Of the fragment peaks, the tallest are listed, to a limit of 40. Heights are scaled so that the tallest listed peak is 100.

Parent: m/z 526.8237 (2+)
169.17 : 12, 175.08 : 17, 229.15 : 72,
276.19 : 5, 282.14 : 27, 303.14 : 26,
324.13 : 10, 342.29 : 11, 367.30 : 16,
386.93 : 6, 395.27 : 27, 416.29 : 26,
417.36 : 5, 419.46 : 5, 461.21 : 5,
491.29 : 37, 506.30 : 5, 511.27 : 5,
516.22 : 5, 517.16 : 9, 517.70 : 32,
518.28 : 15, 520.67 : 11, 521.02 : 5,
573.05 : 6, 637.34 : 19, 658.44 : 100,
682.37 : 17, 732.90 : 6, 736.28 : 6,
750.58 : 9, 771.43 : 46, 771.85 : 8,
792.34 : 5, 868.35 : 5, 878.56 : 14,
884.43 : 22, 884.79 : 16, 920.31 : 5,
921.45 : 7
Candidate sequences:
* APLLELLQR	0.99
Calculated mass: 1051.6390 Da | Error: -5.8 ppm | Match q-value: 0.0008 | Species: Prymnesium parvum | Precursor neutral mass: 1051.633 Da | Stretches of unproven order: E5-L6
Identified fragments:
169.17,b2
175.08,y1
282.14,b3
303.14,y2
367.30,a4
395.27,b4
416.29,y3
417.36,y3 M+1
491.29,y8++
506.30,b5-H2O
511.27,y4-H2O
517.70,prec-H2O++
637.34,b6
658.44,y5
750.58,b7
771.43,y6
878.56,b8
884.43,y7

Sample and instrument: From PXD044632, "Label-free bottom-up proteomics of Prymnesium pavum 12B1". The material is from Prymnesium parvum. Experimental condition: strain: 12B1; material: lyophilized cell pellet; extract: tryptic peptides (urea/SDS lysate). Protein cleavage by trypsin. The spectra come from Orbitrap Fusion, and fragmentation was by CID. Fragment masses are of low resolution, good to about 0.5 m/z.